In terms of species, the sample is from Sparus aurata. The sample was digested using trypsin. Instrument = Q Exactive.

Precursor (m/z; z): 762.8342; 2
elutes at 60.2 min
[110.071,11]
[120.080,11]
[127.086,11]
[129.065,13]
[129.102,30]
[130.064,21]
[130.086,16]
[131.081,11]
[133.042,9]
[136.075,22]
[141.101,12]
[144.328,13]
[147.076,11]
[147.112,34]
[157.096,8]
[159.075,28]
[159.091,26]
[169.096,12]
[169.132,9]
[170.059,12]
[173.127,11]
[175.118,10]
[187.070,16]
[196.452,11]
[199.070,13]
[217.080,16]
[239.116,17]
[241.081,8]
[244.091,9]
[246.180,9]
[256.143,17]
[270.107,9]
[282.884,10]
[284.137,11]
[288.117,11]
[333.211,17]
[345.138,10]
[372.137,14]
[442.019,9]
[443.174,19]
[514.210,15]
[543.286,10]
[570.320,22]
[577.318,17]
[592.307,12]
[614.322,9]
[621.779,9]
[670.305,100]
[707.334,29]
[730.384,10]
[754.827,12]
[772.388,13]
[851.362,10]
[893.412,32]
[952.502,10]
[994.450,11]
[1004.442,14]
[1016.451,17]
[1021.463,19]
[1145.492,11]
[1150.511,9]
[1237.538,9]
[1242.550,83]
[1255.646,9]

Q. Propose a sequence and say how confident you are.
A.
- TGESEQWDC[Carbamidomethyl]VSVK, 99%

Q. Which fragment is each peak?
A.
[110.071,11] unassigned
[120.080,11] unassigned
[127.086,11] unassigned
[129.065,13] unassigned
[129.102,30] y1-H2O
[130.064,21] unassigned
[130.086,16] y1-NH3
[131.081,11] a2
[133.042,9] imm C(cam)
[136.075,22] unassigned
[141.101,12] unassigned
[144.328,13] unassigned
[147.076,11] unassigned
[147.112,34] y1
[157.096,8] unassigned
[159.075,28] b2
[159.091,26] imm W
[169.096,12] unassigned
[169.132,9] unassigned
[170.059,12] unassigned
[173.127,11] unassigned
[175.118,10] unassigned
[187.070,16] unassigned
[196.452,11] unassigned
[199.070,13] unassigned
[217.080,16] unassigned
[239.116,17] unassigned
[241.081,8] unassigned
[244.091,9] unassigned
[246.180,9] y2
[256.143,17] unassigned
[270.107,9] b3-H2O
[282.884,10] unassigned
[284.137,11] unassigned
[288.117,11] b3
[333.211,17] y3
[345.138,10] internal-SEQ
[372.137,14] unassigned
[442.019,9] unassigned
[443.174,19] unassigned
[514.210,15] unassigned
[543.286,10] unassigned
[570.320,22] unassigned
[577.318,17] unassigned
[592.307,12] y5
[614.322,9] unassigned
[621.779,9] unassigned
[670.305,100] unassigned
[707.334,29] y6
[730.384,10] unassigned
[754.827,12] unassigned
[772.388,13] unassigned
[851.362,10] unassigned
[893.412,32] y7
[952.502,10] unassigned
[994.450,11] unassigned
[1004.442,14] y8-NH3
[1016.451,17] unassigned
[1021.463,19] y8
[1145.492,11] unassigned
[1150.511,9] y9
[1237.538,9] y10
[1242.550,83] unassigned
[1255.646,9] unassigned
Another precursor seems to contribute: WPPEEDASAPEAAR (2+), giving y1 175.118, b2 284.137, y5 543.286, y6 614.322, y8 772.388, y10 1016.451, y11 1145.492, y12 1242.550